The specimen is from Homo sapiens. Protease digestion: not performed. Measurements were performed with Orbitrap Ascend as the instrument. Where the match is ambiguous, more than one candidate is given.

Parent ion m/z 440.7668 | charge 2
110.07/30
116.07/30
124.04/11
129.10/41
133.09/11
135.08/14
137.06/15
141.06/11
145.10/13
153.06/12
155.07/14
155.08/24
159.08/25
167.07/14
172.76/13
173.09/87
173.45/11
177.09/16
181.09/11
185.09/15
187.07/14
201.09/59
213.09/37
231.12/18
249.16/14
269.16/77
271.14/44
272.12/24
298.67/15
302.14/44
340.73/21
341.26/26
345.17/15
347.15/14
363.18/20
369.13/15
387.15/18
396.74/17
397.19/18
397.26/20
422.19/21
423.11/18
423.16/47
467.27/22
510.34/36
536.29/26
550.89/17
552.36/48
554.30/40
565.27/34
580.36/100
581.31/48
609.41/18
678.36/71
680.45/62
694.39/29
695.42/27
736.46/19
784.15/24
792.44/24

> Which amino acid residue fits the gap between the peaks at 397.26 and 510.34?
Gap 113.08: leucine or isoleucine (L/I), residue mass 113.08.

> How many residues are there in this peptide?
The peptide is 8 residues long.

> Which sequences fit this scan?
{"AEAVLKHI": "confident"}

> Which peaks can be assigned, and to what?
imm H (110.07); a2 (173.09); b2 (201.09); y2 (269.16); b3 (272.12); y6++ (340.73); y3 (397.26); y4 (510.34); y5 (609.41); y6 (680.45)

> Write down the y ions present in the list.
y2, y3, y4, y5 and y6.

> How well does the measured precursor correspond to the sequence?
The m/z should be 440.7662 in theory, so the error is +1.4 ppm.

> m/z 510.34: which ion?
You are looking at y4 at m/z 510.34, which corresponds to the last 4 residues (LKHI), charge 1+.

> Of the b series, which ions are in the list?
b2 and b3.